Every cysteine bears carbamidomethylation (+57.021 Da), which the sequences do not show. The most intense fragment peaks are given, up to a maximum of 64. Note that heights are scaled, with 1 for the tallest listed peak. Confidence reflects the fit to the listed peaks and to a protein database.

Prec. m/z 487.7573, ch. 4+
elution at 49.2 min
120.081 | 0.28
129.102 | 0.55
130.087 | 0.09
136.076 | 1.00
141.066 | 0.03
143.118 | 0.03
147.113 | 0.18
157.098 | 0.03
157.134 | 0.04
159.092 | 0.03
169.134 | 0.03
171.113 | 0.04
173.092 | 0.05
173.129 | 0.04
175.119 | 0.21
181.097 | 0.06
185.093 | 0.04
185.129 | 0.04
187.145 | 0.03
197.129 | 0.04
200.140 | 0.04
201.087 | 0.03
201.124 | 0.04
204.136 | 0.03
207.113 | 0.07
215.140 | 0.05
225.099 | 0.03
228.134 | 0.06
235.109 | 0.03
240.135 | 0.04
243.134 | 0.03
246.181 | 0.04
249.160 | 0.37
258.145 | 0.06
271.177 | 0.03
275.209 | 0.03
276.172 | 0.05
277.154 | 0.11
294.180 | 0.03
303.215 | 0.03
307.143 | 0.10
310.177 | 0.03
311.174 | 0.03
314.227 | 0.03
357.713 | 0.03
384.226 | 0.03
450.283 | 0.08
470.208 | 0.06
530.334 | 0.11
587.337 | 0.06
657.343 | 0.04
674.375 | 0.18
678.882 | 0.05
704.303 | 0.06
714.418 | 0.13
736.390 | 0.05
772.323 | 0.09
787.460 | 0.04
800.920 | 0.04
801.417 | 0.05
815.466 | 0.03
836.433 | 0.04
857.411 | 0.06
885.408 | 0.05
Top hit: YLAEDGRENIISHFKR (confidence 99%)
Modifications: none
Calculated monoisotopic mass: 1946.9963 Da
Mass error: +2.0 ppm
Protein: Peptidase, M20/M25/M40 family (TDE_0450, Q73QJ3)
Annotation: 120.081 -> F immonium | 136.076 -> Y immonium | 157.134 -> internal LA-28 | 173.092 -> internal AE-28 | 173.129 -> internal IS-28 | 175.119 -> y1 | 185.129 -> internal LA | 200.140 -> internal NI-28 | 201.087 -> internal AE | 201.124 -> internal IS | 225.099 -> internal SH | 228.134 -> internal NI | 249.160 -> a2 | 276.172 -> internal FK | 277.154 -> b2 | 294.180 -> y4^2+ | 303.215 -> y2 | 450.283 -> y3 | 587.337 -> y4 | 657.343 -> y5-17 | 674.375 -> y5 | 678.882 -> y11^2+ | 736.390 -> y12^2+ | 787.460 -> y6 | 800.920 -> y13^2+ | 801.417 -> y13^2+ isotope | 836.433 -> y14^2+

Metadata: Source species: Treponema denticola ATCC 35405. Sample details: strain: ATCC 35405. Proteolysis: trypsin. The mass spectrometer used was Q Exactive, with HCD as the fragmentation method.